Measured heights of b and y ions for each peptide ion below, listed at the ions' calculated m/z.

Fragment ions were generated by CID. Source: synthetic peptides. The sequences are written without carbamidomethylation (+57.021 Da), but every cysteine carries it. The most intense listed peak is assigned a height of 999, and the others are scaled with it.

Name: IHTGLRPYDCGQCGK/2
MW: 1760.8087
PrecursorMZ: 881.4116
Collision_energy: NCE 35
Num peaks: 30
251.150 40 b2
352.198 40 b3
364.165 130 y3
409.219 10 b4
492.223 10 y4
494.187 20 y8^2
522.303 40 b5
549.245 50 y5
607.293 10 b10^2
635.803 20 b11^2
677.306 10 y11^2
678.405 260 b6
699.833 70 b12^2
705.816 40 y12^2
709.276 929 y6
756.340 380 y13^2
775.457 20 b7
779.848 70 b13^2
808.359 180 b14^2
824.303 190 y7
938.521 90 b8
1053.548 999 b9
1084.419 250 y9
1213.578 30 b10
1240.520 60 y10
1270.600 40 b11
1398.658 150 b12
1410.625 90 y12
1511.673 100 y13
1558.689 10 b13

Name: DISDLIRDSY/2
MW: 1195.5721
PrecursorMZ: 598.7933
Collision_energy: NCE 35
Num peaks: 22
182.081 220 y1
229.118 260 b2
269.113 50 y2
316.150 50 b3
327.166 10 y5^2
384.140 60 y3
407.227 20 b7^2
431.177 70 b4
464.740 60 b8^2
484.738 290 y8^2
508.256 999 b9^2
540.241 490 y4
541.280 80 y9^2
544.261 270 b5
653.325 350 y5
657.345 250 b6
766.409 100 y6
813.446 160 b7
881.436 80 y7
928.473 80 b8
968.468 460 y8
1015.505 390 b9

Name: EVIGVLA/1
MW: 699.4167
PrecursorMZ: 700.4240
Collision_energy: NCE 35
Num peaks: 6
342.202 30 b3
359.229 30 y4
399.224 90 b4
472.313 210 y5
498.292 899 b5
611.376 999 b6

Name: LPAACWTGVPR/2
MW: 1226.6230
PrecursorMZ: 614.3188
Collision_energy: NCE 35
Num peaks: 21
211.144 40 b2
272.172 180 y2
282.181 50 b3
353.218 60 b4
371.240 30 y3
428.262 130 y4
438.213 20 y7^2
473.732 20 y8^2
509.250 30 y9^2
513.249 90 b5
529.309 230 y5
557.777 999 y10^2
699.328 80 b6
715.389 320 y6
800.376 40 b7
857.397 20 b8
875.419 320 y7
946.456 190 y8
956.466 180 b9
1017.493 200 y9
1114.546 30 y10

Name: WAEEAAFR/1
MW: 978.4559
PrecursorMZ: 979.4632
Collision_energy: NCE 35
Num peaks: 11
322.187 30 y2
387.166 90 b3
393.224 50 y3
464.262 769 y4
516.209 70 b4
587.246 150 b5
593.304 999 y5
658.283 200 b6
722.347 90 y6
793.384 80 y7
805.352 170 b7

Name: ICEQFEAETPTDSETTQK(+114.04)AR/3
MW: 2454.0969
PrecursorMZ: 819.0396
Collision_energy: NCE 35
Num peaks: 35
246.156 30 y2
274.122 100 b2
403.165 70 b3
409.728 20 y6^2
474.249 10 y7^2
488.294 110 y3
517.765 60 y8^2
531.223 90 b4
575.278 10 y9^2
616.353 90 y4
625.802 10 y10^2
674.329 509 y11^2
678.292 120 b5
717.400 120 y5
724.852 350 y12^2
789.374 180 y13^2
807.334 170 b6
824.892 20 y14^2
878.371 80 b7
889.414 380 y15^2
947.490 40 y7
962.948 300 y16^2
1007.414 120 b8
1026.977 130 y17^2
1034.522 110 y8
1091.498 999 y18^2
1105.481 30 b18^2
1108.462 90 b9
1141.000 20 b19^2
1149.549 50 y9
1171.514 90 y19^2
1250.597 10 y10
1347.650 110 y11
1421.589 20 b12
1448.698 20 y12

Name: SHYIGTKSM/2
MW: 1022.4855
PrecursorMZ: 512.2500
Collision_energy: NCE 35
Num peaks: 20
150.058 30 y1
225.098 769 b2
237.090 190 y2
279.637 10 b5^2
330.161 10 b6^2
365.185 90 y3
388.162 689 b3
394.208 30 b7^2
400.205 20 y7^2
437.725 290 b8^2
466.233 50 y4
468.734 160 y8^2
501.246 250 b4
523.254 280 y5
558.267 70 b5
636.339 519 y6
659.315 160 b6
787.410 340 b7
799.402 999 y7
874.442 30 b8

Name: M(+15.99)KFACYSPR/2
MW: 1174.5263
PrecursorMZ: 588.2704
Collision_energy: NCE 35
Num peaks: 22
261.637 10 y4^2
272.172 30 y2
276.138 280 b2
327.641 20 b5^2
341.652 20 y5^2
359.204 20 y3
377.171 20 y6^2
409.172 20 b6^2
423.206 390 b3
450.705 170 y7^2
452.688 10 b7^2
494.243 460 b4
501.215 400 b8^2
514.753 999 y8^2
522.267 50 y4
654.274 10 b5
682.298 140 y5
753.335 360 y6
817.337 60 b6
900.403 180 y7
904.369 10 b7
1028.498 150 y8

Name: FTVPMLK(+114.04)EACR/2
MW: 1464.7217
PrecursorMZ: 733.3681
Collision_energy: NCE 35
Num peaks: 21
249.123 10 b2
335.150 30 y2
406.187 30 y3
445.729 10 y6^2
511.250 20 y7^2
535.229 70 y4
559.776 999 y8^2
576.285 20 b5
609.310 190 y9^2
646.312 40 b10^2
659.834 30 y10^2
689.369 60 b6
777.367 80 y5
890.451 40 y6
931.507 30 b7
1021.492 20 y7
1060.550 10 b8
1118.545 290 y8
1131.587 10 b9
1217.613 10 y9
1291.617 10 b10

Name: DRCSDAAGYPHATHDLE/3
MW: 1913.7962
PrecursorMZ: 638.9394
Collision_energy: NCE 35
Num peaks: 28
261.145 64 y2
388.653 43 b7^2
411.691 64 y7^2
417.164 64 b8^2
460.217 383 y8^2
498.696 85 b9^2
513.230 43 y4
519.198 128 b4
541.749 64 y9^2
547.222 106 b10^2
570.259 43 y10^2
605.778 128 y11^2
614.278 106 y5
615.751 149 b11^2
651.270 64 b12^2
685.315 106 y6
698.810 43 y13^2
701.794 64 b13^2
705.262 106 b6
742.326 43 y14^2
770.323 255 b14^2
776.299 106 b7
822.374 106 y7
827.837 999 b15^2
833.321 361 b8
884.379 361 b16^2
919.427 340 y8
996.384 404 b9